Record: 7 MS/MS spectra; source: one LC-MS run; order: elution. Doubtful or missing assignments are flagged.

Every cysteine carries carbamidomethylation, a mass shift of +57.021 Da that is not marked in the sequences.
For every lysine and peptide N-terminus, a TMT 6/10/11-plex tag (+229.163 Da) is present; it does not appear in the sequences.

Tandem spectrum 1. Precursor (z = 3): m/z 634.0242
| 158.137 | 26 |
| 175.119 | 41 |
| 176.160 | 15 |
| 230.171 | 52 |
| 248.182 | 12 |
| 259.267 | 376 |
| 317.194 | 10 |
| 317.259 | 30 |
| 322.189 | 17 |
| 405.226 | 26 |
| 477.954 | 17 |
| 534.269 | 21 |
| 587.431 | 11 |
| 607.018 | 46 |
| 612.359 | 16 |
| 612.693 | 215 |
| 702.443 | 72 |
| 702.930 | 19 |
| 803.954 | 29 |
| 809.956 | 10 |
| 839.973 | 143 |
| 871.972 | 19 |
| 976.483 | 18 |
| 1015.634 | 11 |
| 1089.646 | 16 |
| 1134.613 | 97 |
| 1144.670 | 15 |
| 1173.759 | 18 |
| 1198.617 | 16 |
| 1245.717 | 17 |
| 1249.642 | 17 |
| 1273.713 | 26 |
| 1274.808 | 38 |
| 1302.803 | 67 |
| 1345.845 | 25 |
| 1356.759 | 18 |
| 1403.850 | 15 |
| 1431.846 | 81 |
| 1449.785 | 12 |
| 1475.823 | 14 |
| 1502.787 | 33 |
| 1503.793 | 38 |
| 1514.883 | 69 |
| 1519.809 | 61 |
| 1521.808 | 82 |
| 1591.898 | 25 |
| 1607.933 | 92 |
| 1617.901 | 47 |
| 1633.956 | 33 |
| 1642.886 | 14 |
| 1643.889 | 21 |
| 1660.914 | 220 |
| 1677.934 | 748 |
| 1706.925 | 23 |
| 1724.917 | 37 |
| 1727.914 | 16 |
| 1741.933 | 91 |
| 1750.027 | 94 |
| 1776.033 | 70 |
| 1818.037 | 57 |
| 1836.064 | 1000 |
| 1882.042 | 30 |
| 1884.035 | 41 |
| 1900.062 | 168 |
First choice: KDKNEEM(+15.99)FR (0.90)
Explained peaks: 612.693 prec-CH4SO^3, 1900.062 prec, 1134.613 y7-CH4SO, 1431.846 b6, 1514.883 b7-CH4SO, 1302.803 b5, 230.171 intact tag, 175.119 y1, 1274.808 a5, 405.226 y3-CH4SO, 534.269 y4-CH4SO, 1173.759 b4, 1249.642 y8-CH4SO, 322.189 y2, 1198.617 y7, 1403.850 a6, 587.431 b1

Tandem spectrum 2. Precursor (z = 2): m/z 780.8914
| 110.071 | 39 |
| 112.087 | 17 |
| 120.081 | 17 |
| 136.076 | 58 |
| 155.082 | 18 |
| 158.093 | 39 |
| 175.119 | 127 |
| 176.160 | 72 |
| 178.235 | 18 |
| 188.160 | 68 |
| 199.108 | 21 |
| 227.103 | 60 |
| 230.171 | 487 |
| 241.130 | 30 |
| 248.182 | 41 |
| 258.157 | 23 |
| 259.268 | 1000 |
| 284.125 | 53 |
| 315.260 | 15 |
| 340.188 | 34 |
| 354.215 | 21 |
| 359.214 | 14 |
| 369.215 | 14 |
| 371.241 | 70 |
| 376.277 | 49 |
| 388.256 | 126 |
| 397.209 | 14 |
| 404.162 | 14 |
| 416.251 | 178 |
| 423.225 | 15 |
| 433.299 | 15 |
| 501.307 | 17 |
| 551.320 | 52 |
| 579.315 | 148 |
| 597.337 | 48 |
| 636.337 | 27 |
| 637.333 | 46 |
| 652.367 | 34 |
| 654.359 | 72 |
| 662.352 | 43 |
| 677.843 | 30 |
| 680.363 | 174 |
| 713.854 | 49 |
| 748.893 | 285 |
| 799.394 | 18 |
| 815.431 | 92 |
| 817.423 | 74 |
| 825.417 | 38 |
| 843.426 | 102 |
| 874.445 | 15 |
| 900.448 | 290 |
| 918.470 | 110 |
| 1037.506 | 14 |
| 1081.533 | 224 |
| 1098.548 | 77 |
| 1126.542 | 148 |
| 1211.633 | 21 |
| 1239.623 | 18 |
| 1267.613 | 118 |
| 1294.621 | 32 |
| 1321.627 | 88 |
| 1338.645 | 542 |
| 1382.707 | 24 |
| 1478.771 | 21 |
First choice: WYTYGPELM(+15.99)R (0.99)
Explained peaks: 230.171 intact tag, 900.448 b5, 748.893 prec-CH4SO^2, 1081.533 y9-CH4SO, 416.251 b1, 680.363 b3, 579.315 b2, 1126.542 b7, 175.119 y1, 388.256 a1, 918.470 y8-CH4SO, 843.426 b4, 815.431 a4, 1098.548 a7, 817.423 y7-CH4SO, 654.359 y6-CH4SO, 371.241 y3-CH4SO, 136.076 immonium Y, 284.125 int(GPE), 551.320 a2, 597.337 y5-CH4SO, 662.352 b3-H2O, 158.093 y1-NH3, 825.417 b4-H2O, 340.188 int(PEL), 652.367 a3, 258.157 y2-CH4SO, 1211.633 a8, 1239.623 b8, 112.087 immonium R-NH3, 397.209 int(GPEL)

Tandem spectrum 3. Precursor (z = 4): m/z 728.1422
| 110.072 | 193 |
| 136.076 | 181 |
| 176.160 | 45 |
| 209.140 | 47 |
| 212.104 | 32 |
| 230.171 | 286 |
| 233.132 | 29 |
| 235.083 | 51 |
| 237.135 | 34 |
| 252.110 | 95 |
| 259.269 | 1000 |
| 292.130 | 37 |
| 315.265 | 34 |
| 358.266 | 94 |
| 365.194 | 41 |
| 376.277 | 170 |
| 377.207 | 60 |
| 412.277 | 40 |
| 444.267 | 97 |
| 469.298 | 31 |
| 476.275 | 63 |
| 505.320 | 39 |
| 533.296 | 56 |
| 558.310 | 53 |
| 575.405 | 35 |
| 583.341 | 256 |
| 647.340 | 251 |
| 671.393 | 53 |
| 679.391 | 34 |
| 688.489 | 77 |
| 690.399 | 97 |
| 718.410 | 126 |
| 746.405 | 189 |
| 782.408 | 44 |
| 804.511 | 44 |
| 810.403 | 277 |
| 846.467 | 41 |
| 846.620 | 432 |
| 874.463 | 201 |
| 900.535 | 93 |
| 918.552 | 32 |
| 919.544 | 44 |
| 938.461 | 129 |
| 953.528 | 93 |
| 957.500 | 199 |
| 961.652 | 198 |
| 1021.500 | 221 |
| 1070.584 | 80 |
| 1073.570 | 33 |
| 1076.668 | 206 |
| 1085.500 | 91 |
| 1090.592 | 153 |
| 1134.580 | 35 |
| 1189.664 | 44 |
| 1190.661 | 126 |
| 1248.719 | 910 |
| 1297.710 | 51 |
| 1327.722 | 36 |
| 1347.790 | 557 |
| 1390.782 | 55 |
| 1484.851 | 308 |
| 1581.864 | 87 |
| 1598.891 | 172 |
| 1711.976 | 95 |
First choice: M(+15.99)VGNYQM(+15.99)LLNHVGDDDLKK (0.99)
Explained peaks: 1248.719 y7, 1347.790 y8, 846.620 y3, 1484.851 y9, 230.171 intact tag, 810.403 b5, 583.341 b4-CH4SO, 647.340 b4, 1021.500 b7-CH4SO, 1076.668 y5, 874.463 b6-CH4SO, 961.652 y4, 110.072 immonium H, 746.405 b5-CH4SO, 136.076 immonium Y, 1598.891 y10, 376.277 y1, 938.461 b6, 1711.976 y11, 252.110 int(NH), 358.266 y1-H2O, 1085.500 b7, 1581.864 y10-NH3, 476.275 b2, 377.207 b1, 533.296 b3, 209.140 int(HV-CO), 782.408 a5, 365.194 int(LNH), 412.277 b2-CH4SO, 292.130 int(YQ), 1134.580 b8-CH4SO, 237.135 int(HV), 469.298 b3-CH4SO

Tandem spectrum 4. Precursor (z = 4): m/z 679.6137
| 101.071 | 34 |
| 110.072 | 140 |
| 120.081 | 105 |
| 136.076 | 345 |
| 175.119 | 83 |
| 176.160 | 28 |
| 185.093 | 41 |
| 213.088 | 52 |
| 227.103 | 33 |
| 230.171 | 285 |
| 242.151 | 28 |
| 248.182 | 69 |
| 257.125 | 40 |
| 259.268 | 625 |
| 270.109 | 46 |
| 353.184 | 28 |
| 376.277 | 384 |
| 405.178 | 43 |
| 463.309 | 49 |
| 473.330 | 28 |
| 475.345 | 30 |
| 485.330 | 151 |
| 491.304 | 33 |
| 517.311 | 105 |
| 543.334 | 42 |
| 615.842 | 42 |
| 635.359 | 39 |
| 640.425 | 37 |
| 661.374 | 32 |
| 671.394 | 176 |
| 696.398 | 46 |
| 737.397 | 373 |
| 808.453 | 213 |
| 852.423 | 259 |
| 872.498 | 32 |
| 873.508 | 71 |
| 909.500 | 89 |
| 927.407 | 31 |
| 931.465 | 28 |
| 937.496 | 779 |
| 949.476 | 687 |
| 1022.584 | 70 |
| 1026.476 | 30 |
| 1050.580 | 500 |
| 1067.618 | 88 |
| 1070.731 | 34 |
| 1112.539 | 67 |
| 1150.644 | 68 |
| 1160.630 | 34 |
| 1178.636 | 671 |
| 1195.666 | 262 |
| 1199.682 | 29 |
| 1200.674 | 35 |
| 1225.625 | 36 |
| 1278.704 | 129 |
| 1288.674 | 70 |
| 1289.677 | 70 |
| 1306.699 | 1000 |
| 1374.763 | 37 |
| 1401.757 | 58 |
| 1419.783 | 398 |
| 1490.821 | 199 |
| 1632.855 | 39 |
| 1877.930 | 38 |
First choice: EALQHEIQQLALYPDGYSAALR (0.99)
Explained peaks: 1306.699 b9, 937.496 b6, 949.476 y9, 1178.636 b8, 1050.580 b7, 1419.783 b10, 737.397 y7, 136.076 immonium Y, 230.171 intact tag, 852.423 y8, 808.453 b5, 1490.821 b11, 671.394 b4, 110.072 immonium H, 1278.704 a9, 517.311 y5, 909.500 a6, 175.119 y1, 1022.584 a7, 1289.677 b9-NH3, 1150.644 a8, 1112.539 y10, 213.088 int(PD), 270.109 int(PDG), 543.334 b3, 185.093 int(PD-CO), 257.125 int(QQ), 1225.625 y11, 1160.630 b8-H2O, 101.071 immonium Q, 931.465 y9-H2O, 242.151 int(LQ)

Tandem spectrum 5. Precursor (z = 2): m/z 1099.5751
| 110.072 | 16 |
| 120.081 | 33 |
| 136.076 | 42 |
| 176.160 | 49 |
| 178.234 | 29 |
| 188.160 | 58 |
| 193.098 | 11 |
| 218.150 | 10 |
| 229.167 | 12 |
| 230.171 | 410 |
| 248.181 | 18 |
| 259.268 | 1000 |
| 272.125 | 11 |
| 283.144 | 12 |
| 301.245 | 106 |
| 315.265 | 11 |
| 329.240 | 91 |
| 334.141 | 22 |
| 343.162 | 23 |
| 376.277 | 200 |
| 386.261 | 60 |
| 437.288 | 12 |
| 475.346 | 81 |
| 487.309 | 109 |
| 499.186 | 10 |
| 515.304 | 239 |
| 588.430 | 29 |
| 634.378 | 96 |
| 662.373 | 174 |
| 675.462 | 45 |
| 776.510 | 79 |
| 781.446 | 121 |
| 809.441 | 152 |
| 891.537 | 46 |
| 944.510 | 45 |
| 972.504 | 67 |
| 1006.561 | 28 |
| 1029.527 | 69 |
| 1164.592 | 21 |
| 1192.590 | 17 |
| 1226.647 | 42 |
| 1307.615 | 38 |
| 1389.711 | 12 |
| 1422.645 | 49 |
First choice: VGEFFYGYDDTSLVK (0.99)
Explained peaks: 230.171 intact tag, 515.304 b3, 376.277 y1, 662.373 b4, 809.441 b5, 781.446 a5, 487.309 a3, 301.245 a1, 634.378 a4, 329.240 b1, 475.346 y2, 776.510 y5, 1029.527 b7, 972.504 b6, 386.261 b2, 1422.645 b10, 891.537 y6, 675.462 y4, 944.510 a6, 1226.647 y9, 136.076 immonium Y, 1307.615 b9, 120.081 immonium F, 588.430 y3, 1006.561 y7, 334.141 int(GEF), 1164.592 a8, 1192.590 b8, 1389.711 y10, 499.186 int(YGYD)

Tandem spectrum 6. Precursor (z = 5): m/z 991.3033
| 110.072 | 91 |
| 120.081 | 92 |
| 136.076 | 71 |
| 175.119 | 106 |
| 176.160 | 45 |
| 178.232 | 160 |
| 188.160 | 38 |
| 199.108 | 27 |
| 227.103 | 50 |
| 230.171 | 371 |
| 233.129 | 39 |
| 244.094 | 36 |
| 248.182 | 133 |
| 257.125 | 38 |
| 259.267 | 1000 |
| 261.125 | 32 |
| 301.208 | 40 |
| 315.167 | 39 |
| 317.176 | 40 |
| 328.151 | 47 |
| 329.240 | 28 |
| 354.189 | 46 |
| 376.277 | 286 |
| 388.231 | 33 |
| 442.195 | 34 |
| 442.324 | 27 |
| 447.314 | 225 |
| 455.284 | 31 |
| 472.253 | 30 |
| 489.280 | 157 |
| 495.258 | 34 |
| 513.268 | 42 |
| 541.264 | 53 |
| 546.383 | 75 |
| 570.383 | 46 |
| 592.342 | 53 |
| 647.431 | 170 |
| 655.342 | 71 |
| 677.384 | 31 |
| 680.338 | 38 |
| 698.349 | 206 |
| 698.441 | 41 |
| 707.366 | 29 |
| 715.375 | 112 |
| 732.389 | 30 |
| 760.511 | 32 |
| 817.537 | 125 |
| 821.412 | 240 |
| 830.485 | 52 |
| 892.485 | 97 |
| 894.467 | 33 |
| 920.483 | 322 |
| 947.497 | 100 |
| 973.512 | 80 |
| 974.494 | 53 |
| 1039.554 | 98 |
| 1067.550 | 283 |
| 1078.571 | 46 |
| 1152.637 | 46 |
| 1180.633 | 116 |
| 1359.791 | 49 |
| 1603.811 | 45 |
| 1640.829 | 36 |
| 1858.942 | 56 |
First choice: unknown

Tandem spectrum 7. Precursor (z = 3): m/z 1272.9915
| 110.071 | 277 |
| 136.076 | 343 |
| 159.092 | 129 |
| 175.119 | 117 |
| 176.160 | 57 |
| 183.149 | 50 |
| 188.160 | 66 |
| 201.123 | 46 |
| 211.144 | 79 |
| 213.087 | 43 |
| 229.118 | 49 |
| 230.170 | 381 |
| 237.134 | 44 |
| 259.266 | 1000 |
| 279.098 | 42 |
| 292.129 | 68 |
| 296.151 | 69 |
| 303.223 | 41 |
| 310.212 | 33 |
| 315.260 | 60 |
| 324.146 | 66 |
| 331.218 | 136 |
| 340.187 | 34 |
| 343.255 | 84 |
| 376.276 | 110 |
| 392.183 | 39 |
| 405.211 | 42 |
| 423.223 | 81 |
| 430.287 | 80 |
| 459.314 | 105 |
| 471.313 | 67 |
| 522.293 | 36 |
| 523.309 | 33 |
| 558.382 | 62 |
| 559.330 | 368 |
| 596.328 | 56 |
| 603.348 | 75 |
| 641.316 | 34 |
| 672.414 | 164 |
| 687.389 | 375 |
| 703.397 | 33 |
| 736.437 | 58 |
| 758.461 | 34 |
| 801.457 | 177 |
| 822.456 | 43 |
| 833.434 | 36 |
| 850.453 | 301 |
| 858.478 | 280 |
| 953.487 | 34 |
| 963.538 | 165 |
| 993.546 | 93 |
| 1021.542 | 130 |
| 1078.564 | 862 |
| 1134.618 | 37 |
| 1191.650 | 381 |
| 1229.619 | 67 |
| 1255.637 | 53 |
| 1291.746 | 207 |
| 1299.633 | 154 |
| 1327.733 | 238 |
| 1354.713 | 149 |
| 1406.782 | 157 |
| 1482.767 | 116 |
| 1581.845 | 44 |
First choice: LQTDYIDLYQVHWPDPLVPIEETAEVM(+15.99)K (0.90)
Explained peaks: 1078.564 b7, 230.170 intact tag, 1191.650 b8, 687.389 b4, 136.076 immonium Y, 850.453 b5, 110.071 immonium H, 1327.733 y10-CH4SO, 963.538 b6, 1354.713 b9, 159.092 immonium W, 1482.767 b10, 376.276 y1, 459.314 y2-CH4SO, 343.255 b1, 423.223 int(PDPL), 211.144 int(PL), 296.151 int(HW-CO), 292.129 int(YQ), 471.313 b2, 324.146 int(HW), 558.382 y3-CH4SO, 315.260 a1, 183.149 int(PL-CO), 229.118 int(ID), 201.123 int(ID-CO), 237.134 int(VH), 1581.845 b11, 822.456 y5, 213.087 int(PD), 279.098 int(DY), 392.183 int(DYI), 522.293 int(PDPLV), 833.434 b5-NH3, 641.316 int(PIEETA), 758.461 y5-CH4SO, 340.187 int(PIE), 523.309 y2, 310.212 int(PLV)
Further peaks fit a co-eluting peptide: TVEIEGYYDINVWYSYADNTKTEVVTER [z=3] - 175.119 y1, 405.211 y3, 430.287 b2, 559.330 b3, 603.348 y5, 672.414 b4, 801.457 b5, 858.478 b6, 1021.542 b7, 1291.746 y9, 1299.633 b9

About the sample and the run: The sample is from Bacillus subtilis PY79. Conditions of this sample: strain: PY79; material: mature spores; extract: high pH reversed-phase peptide fraction; fraction: 4. Protein cleavage by trypsin. Instrument used: Orbitrap Fusion.